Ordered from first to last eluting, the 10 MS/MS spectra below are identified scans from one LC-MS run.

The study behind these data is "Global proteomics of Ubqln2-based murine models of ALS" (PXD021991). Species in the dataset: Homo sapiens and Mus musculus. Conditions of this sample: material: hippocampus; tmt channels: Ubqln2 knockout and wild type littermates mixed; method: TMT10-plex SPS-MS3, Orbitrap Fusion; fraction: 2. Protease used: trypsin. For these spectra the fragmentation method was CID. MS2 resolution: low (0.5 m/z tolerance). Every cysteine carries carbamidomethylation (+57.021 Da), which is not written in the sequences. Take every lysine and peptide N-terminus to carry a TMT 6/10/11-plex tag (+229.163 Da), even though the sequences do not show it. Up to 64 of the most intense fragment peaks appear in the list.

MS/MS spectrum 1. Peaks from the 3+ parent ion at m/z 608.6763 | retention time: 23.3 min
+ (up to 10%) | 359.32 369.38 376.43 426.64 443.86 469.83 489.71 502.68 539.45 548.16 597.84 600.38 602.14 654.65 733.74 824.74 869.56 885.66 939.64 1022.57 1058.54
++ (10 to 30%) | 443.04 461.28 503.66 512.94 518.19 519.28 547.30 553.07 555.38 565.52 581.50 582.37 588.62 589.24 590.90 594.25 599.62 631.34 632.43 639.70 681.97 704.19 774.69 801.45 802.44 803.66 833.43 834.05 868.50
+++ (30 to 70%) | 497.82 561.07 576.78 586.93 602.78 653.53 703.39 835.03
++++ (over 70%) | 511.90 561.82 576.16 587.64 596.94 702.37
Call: ERELQHVALGGAGTR isolated at M+1 [firm]
Calculated mass: 1822.0012 Da | Explained intensity: 42%
Peak annotations:
* 702.37 = y8
* 511.90 = b6²⁺
* 596.94 = b8²⁺
* 561.07 = b7²⁺
* 703.39 = y8 iso1
* 653.53 = b9²⁺
* 497.82 = b12³⁺
* 631.34 = y7
* 518.19 = y6
* 801.45 = y9
* 681.97 = b10²⁺
* 868.50 = b5-NH3
* 632.43 = y7 iso1
* 774.69 = b13²⁺
* 519.28 = y6 iso1
* 461.28 = y5
* 869.56 = b5-NH3 iso1
* 885.66 = b5
* 469.83 = y10²⁺
* 359.32 = b1
* 1022.57 = b6

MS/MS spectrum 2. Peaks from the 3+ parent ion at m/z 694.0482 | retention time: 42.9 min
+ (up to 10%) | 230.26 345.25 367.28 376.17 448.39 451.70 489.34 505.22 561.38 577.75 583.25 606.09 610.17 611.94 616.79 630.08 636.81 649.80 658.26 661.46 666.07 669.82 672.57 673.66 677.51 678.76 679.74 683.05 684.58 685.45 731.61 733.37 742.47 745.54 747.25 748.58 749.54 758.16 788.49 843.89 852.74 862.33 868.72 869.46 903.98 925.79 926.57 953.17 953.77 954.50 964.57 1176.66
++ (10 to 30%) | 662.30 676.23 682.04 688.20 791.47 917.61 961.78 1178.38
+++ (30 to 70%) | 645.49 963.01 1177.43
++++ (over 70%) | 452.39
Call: DCGGGDALSN[Deamidated]GIKK [firm]
Calculated mass: 2079.1239 Da | Mass error: -0.5 ppm | Explained intensity: 43%
Peak annotations:
* 452.39 = y4²⁺
* 1177.43 = b10
* 645.49 = y8²⁺
* 688.20 = precursor-H2O³⁺
* 1178.38 = b10 iso1
* 676.23 = b5
* 862.33 = b7
* 376.17 = y1
* 788.49 = y12²⁺
* 731.61 = y10²⁺
* 505.22 = b2
* 345.25 = b1
* 658.26 = b5-H2O

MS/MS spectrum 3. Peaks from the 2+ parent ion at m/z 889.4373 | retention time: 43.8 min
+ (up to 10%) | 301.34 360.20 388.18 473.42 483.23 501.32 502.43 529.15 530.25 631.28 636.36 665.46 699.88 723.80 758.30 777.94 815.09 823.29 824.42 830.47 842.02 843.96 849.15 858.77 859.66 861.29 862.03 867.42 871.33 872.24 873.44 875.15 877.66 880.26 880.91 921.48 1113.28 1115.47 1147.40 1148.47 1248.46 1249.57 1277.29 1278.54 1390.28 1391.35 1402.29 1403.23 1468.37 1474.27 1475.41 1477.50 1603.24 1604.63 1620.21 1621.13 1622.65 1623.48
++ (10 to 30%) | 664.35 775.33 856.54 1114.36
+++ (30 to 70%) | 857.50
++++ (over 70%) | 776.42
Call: ASLYPCPETPQ[Deamidated]ER [good]
Calculated mass: 1776.8555 Da | Mass error: +2.5 ppm | Explained intensity: 45%
Peak annotations:
* 857.50 = y7
* 1114.36 = y9
* 664.35 = b4
* 501.32 = b3
* 1115.47 = y9 iso1
* 631.28 = y5
* 665.46 = b4 iso1
* 1277.29 = y10
* 1477.50 = y12
* 1147.40 = b8
* 388.18 = b2
* 880.26 = precursor-H2O²⁺
* 1248.46 = b9
* 921.48 = b6
* 502.43 = b3 iso1
* 636.36 = a4
* 1249.57 = b9 iso1
* 1148.47 = b8 iso1

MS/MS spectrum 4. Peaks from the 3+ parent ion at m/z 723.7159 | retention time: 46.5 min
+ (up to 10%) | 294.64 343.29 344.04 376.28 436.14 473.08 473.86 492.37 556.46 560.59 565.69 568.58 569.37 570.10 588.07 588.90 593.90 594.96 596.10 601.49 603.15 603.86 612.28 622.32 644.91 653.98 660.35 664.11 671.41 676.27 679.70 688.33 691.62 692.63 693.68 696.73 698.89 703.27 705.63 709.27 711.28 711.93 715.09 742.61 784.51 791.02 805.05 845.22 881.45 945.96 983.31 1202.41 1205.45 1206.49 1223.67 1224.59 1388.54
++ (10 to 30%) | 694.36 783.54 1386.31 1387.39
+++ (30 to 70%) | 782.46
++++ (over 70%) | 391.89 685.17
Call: AYTVNQETSYPPPDK isolated at M+1 [firm]
Calculated mass: 2167.1203 Da | Explained intensity: 65% | Protein's organism: Mus musculus
Peak annotations:
* 685.17 = y4
* 391.89 = y5²⁺
* 782.46 = y5
* 783.54 = y5 iso1
* 1386.31 = b10
* 568.58 = b8²⁺
* 693.68 = b10²⁺
* 343.29 = y4²⁺
* 588.07 = y3
* 603.15 = b9-H2O²⁺
* 570.10 = y3-H2O
* 294.64 = y3²⁺
* 1205.45 = b9-H2O

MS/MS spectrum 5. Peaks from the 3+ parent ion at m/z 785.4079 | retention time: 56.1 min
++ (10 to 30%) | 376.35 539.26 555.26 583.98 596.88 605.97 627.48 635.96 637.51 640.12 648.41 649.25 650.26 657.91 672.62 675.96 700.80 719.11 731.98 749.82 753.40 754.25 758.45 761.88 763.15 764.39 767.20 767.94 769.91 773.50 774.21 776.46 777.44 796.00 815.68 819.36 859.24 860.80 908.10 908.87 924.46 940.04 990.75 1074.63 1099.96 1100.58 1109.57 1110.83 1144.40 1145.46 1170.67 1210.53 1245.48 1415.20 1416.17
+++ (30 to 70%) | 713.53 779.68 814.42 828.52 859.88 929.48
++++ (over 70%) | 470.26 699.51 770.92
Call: LRPVEDVATSQDDCYK [firm]
Calculated mass: 2353.1990 Da | Mass error: +1.2 ppm | Explained intensity: 48%
Peak annotations:
* 470.26 = b6²⁺
* 770.92 = b12²⁺
* 699.51 = y3
* 828.52 = b13²⁺
* 929.48 = y5
* 814.42 = y4
* 713.53 = b11²⁺
* 779.68 = precursor-H2O³⁺
* 376.35 = y1
* 1109.57 = b8
* 539.26 = y2
* 555.26 = b8²⁺
* 1144.40 = y7
* 605.97 = b9²⁺
* 1210.53 = b9
* 1245.48 = y8
* 1145.46 = y7 iso1

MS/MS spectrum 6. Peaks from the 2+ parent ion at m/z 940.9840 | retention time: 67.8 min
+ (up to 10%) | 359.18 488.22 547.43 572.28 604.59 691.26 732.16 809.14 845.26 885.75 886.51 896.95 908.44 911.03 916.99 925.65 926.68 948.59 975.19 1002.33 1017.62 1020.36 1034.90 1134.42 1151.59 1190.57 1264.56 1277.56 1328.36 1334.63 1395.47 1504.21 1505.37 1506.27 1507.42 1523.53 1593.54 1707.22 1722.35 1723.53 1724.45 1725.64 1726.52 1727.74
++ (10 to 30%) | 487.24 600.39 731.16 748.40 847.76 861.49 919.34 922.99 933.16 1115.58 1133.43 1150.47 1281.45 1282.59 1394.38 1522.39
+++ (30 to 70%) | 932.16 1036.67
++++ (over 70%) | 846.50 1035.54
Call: EQLMN[Deamidated]SSLGSGTASLR [firm]
Calculated mass: 1879.9512 Da | Mass error: +1.2 ppm | Explained intensity: 75%
Peak annotations:
* 846.50 = b5
* 1035.54 = y11
* 1036.67 = y11 iso1
* 932.16 = precursor-H2O²⁺
* 1150.47 = y12
* 1394.38 = y14
* 600.39 = b3
* 731.16 = b4
* 748.40 = y8
* 1281.45 = y13
* 487.24 = b2
* 1133.43 = b8
* 1282.59 = y13 iso1
* 861.49 = y9
* 1522.39 = y15
* 1115.58 = b8-H2O
* 572.28 = a3
* 1020.36 = b7
* 1151.59 = y12 iso1
* 359.18 = b1
* 1523.53 = y15 iso1
* 1277.56 = b10
* 691.26 = y7
* 1190.57 = b9
* 1134.42 = b8 iso1
* 1017.62 = y11-H2O
* 948.59 = y10
* 1002.33 = b7-H2O
* 1395.47 = y14 iso1
* 547.43 = y5
* 1264.56 = y13-NH3
* 732.16 = b4 iso1
* 1593.54 = b14
* 488.22 = b2 iso1
* 1334.63 = b11

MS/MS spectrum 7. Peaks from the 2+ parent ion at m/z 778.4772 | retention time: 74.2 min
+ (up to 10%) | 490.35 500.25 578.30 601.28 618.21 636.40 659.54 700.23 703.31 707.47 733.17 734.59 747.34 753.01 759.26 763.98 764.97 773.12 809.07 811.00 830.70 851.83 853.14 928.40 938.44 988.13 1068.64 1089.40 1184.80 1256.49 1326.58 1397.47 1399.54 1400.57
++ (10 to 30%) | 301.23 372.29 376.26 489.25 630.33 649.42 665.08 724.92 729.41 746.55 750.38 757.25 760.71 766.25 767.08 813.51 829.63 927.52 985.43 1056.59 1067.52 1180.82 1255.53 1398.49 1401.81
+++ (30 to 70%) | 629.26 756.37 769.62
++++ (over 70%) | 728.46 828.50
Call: AAQEVPIEIK [firm]
Calculated mass: 1554.9387 Da | Mass error: +0.7 ppm | Explained intensity: 52%
Peak annotations:
* 828.50 = y5
* 728.46 = b5
* 769.62 = precursor-H2O²⁺
* 629.26 = b4
* 376.26 = y1
* 489.25 = y2
* 829.63 = y5 iso1
* 927.52 = y6
* 1067.52 = b8
* 729.41 = b5 iso1
* 1056.59 = y7
* 630.33 = b4 iso1
* 301.23 = b1
* 372.29 = b2
* 1184.80 = y8
* 500.25 = b3
* 1068.64 = b8 iso1
* 601.28 = a4
* 938.44 = b7
* 618.21 = y3
* 490.35 = y2 iso1
* 928.40 = y6 iso1

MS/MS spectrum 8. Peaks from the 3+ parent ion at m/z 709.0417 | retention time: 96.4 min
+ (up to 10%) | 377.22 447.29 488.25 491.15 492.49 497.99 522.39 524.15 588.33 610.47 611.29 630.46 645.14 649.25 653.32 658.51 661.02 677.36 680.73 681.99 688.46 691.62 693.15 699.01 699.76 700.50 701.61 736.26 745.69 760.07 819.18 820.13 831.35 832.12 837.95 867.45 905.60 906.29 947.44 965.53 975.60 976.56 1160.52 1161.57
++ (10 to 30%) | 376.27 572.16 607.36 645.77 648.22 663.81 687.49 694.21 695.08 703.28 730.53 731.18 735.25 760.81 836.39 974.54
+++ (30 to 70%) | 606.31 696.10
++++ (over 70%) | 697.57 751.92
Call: FQIQDISVETEDN[Deamidated]K [firm]
Calculated mass: 2124.0992 Da | Mass error: +1.9 ppm | Explained intensity: 32%
Peak annotations:
* 606.31 = y3
* 696.10 = b10²⁺
* 703.28 = precursor-H2O³⁺
* 645.77 = b9²⁺
* 735.25 = y4
* 836.39 = y5
* 376.27 = y1
* 760.81 = b11²⁺
* 974.54 = b6
* 607.36 = y3 iso1
* 491.15 = y2
* 522.39 = b7-H2O²⁺
* 975.60 = b6 iso1
* 736.26 = y4 iso1
* 588.33 = y3-H2O
* 488.25 = b2-NH3
* 947.44 = y6-H2O
* 965.53 = y6

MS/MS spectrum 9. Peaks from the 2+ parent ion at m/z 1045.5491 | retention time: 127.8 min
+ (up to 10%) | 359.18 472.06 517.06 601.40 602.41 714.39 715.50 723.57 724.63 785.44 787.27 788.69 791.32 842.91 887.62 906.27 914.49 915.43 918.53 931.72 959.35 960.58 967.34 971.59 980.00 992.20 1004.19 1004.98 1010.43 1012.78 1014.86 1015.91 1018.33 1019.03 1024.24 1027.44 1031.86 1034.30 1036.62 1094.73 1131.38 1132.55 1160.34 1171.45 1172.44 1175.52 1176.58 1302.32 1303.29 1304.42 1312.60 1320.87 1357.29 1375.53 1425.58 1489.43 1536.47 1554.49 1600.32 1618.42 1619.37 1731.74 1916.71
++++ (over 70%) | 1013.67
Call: EIEIAEQEMPALM[Oxidation]ALR isolated at M+1 [good]
Calculated mass: 2088.0798 Da | Explained intensity: 8%
Peak annotations:
* 787.27 = y7
* 914.49 = b6
* 472.06 = b2
* 1171.45 = b8
* 1302.32 = b9
* 1175.52 = y10
* 1176.58 = y10 iso1

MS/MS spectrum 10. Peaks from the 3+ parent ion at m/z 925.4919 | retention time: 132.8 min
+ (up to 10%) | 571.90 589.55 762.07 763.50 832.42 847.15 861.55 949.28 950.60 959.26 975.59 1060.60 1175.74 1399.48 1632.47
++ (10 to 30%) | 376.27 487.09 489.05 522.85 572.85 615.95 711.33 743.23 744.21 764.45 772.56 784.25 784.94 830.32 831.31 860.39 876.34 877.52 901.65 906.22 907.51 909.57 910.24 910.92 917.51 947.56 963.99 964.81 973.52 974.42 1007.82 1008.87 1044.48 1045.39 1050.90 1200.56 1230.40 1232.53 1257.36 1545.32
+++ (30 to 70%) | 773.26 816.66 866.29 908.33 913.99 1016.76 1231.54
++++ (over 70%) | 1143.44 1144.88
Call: EN[Deamidated]CLILAVSPANSDLANSDALK [good]
Calculated mass: 2773.4574 Da | Mass error: -1.3 ppm | Explained intensity: 34%
Peak annotations:
* 1143.44 = b20²⁺
* 816.66 = y14²⁺
* 866.29 = y15²⁺
* 773.26 = y13²⁺
* 973.52 = b6
* 376.27 = y1
* 615.95 = b9²⁺
* 860.39 = b5
* 947.56 = y7
* 974.42 = b6 iso1
* 1044.48 = b7
* 876.34 = y6
* 1045.39 = b7 iso1
* 901.65 = y16²⁺
* 1060.60 = y8
* 861.55 = b5 iso1
* 1175.74 = y9
* 949.28 = y17-H2O²⁺